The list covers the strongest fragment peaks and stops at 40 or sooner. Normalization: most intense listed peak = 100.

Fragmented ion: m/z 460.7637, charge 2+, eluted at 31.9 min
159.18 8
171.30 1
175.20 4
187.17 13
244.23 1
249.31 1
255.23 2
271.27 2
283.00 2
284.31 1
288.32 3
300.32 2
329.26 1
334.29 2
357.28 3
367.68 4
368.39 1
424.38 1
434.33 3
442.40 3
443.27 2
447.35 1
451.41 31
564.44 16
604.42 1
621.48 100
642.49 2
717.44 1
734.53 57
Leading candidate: GELGIYIR
Estimated probability: 99%
PTMs: none | Calculated mass: 919.5127 Da | Mass error: +0.1 ppm | Share of listed intensity explained: 92% | Bonds covered: 6 of 7 | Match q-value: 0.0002 | Neutral mass: 919.513 Da | Stretches of unproven order: G1-E2
Identified fragments: y5 = 621.48 | y6 = 734.53 | y3 = 451.41 | y4 = 564.44 | b2 = 187.17 | a2 = 159.18 | y1 = 175.20 | y6(2+) = 367.68 | b4 = 357.28 | y2 = 288.32 | y3-NH3 = 434.33 | a5 = 442.40 | b3 = 300.32

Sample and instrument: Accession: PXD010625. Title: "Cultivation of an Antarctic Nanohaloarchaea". The protein sample was treated with trypsin for digestion. Spectra from Orbitrap Fusion Lumos. The fragment scans are low resolution (about ±0.5 m/z).